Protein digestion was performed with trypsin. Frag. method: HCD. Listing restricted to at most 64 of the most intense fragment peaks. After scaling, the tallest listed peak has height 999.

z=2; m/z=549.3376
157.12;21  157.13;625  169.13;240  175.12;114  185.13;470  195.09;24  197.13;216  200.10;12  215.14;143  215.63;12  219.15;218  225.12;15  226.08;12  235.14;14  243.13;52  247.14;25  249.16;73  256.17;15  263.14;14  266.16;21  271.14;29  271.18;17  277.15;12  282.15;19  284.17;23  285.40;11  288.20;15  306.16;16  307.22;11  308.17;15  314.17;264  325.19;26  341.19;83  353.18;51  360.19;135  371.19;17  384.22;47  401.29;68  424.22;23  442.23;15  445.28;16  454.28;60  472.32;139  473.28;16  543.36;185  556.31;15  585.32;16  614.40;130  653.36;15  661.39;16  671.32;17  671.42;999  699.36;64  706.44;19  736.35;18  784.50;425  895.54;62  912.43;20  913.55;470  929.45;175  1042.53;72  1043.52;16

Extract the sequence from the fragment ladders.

Given a precursor m/z of 549.3376 and a charge of 2+, the neutral mass equals 1096.661 Da.

y series from the C-terminal end, starting value H2O + H+ (19.018):
y1 175.12: +156.10 = R
y2 288.20: +113.08 = L/I
y3 401.29: +113.09 = L/I
y4 472.32: +71.03 = A
y5 543.36: +71.04 = A
y6 614.40: +71.04 = A
y7 671.42: +57.02 = G
y8 784.50: +113.08 = L/I
y9 913.55: +129.05 = E
The gap from the last y ion to the whole peptide (MH+) is 184.12, which corresponds to tentatively A + L/I, order unknown

Start at 1.007 (a proton) and follow the b series from the N-terminus:
b2 185.13: +184.12 = tentatively A + L/I, order unknown
b3 314.17: +129.04 = E

So far the sequence reads [184.12 Da]ELGAAALLR, with masses in place of the unread parts. L = Leu or Ile.

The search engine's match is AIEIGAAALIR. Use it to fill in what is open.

AI accounts for the 184.12 gap (calc. 184.121).
Whole peptide: calculated 1096.660 Da, measured 1096.661.

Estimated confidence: 99%
Ions assigned: a_2 (157.13), y_1 (175.12), b_2 (185.13), int GAA (200.10), int IE-CO (215.14), int IE-H2O (225.12), int IE (243.13), int AAL (256.17), int GAAA (271.14), y_2-NH3 (271.18), y_2 (288.20), b_3 (314.17), y_3 (401.29), y_4 (472.32), y_5 (543.36), y_6 (614.40), y_7 (671.42), y_8 (784.50), y_9-H2O (895.54), y_9 (913.55)
Likely interfering peptide: FVPVYITENMIGHK [z=3] - b_2 (247.14), y_2 (284.17), y_3 (341.19), y_4 (454.28), y_5 (585.32), y_6 (699.36), y_8 (929.45), y_9 (1042.53)